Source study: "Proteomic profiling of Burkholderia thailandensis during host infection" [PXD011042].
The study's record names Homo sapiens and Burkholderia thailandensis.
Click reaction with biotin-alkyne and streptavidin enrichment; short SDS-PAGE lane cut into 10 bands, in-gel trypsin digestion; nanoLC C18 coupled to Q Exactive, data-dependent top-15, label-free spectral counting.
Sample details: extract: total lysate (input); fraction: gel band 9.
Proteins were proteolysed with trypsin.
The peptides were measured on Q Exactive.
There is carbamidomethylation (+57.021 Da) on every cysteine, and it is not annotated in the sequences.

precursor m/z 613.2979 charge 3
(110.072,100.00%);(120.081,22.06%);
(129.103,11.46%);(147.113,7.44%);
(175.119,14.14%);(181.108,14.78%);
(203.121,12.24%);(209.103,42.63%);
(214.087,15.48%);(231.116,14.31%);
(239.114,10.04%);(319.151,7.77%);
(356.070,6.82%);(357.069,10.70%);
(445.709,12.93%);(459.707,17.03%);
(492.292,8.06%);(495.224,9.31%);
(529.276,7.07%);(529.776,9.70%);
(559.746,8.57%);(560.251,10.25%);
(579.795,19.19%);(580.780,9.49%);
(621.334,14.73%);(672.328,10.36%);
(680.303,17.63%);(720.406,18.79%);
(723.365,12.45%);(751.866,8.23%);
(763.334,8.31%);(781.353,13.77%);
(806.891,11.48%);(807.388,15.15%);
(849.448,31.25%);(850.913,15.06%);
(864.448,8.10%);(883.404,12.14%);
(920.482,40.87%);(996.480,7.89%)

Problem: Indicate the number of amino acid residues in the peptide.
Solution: 16 residues.

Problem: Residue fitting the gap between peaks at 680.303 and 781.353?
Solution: The match is threonine (T): gap 101.050, residue mass 101.048.

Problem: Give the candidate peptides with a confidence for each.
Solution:
* HAQLDDTHAEVEFVAR: firm, 99%

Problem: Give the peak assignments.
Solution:
110.072 → imm H
120.081 → imm F
175.119 → y1
181.108 → a2
209.103 → b2
239.114 → internal TH
319.151 → b3-18
459.707 → b8^2+
492.292 → y4
495.224 → b9^2+
529.276 → y9^2+
559.746 → b10^2+
560.251 → b10^2+ M+1
579.795 → y10^2+
621.334 → y5
680.303 → b6
720.406 → y6
763.334 → b7-18
781.353 → b7
806.891 → y14-17^2+
807.388 → y14-17^2+ M+1
849.448 → y7
850.913 → y15^2+
920.482 → y8

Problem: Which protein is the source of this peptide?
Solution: YchJ-like middle NTF2-like domain-containing protein (C7S16_3164, A0AAW9D1R3, Burkholderia thailandensis), residues 101 to 116.

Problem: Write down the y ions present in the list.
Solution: y1, y4, y5, y6, y7, y8, y9, y10 and y15.

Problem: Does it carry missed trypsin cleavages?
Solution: Zero missed sites.

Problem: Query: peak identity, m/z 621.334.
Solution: The ion observed at m/z 621.334 is y5. It represents the last 5 residues (EFVAR), charge 1+.